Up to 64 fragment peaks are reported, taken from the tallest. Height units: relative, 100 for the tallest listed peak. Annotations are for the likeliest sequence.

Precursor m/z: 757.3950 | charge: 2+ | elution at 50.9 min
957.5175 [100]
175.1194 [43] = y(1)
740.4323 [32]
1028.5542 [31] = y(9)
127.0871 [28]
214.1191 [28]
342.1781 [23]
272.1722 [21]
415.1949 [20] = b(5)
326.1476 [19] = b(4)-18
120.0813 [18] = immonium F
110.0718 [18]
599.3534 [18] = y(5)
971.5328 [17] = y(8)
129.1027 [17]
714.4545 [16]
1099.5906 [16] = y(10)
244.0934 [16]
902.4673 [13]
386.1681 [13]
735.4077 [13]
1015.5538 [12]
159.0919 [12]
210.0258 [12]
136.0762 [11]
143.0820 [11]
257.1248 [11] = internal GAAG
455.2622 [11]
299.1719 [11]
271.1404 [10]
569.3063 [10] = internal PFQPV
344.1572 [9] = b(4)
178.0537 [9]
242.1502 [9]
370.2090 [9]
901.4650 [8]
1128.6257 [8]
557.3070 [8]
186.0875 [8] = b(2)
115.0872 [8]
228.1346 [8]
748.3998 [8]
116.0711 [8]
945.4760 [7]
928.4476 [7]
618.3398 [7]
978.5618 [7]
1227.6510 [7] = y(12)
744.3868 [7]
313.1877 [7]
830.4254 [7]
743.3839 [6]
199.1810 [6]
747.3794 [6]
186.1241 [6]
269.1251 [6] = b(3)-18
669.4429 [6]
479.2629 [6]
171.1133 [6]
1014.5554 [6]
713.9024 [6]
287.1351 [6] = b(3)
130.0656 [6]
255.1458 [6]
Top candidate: (+43.01)-AATGAAGPFQPVLDR [very likely, 85%]
Mods: carbamylation on the N-terminus
Molecular formula: C66H104N20O21
Theoretical neutral mass: 1512.7685 Da
Backbone bonds with an ion: 8 of 14
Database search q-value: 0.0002

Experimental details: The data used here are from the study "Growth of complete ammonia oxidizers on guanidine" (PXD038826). In terms of species, the sample is from Candidatus Nitrospira inopinata. The sample was digested using trypsin. Instrument and fragmentation method: Q Exactive HF, HCD.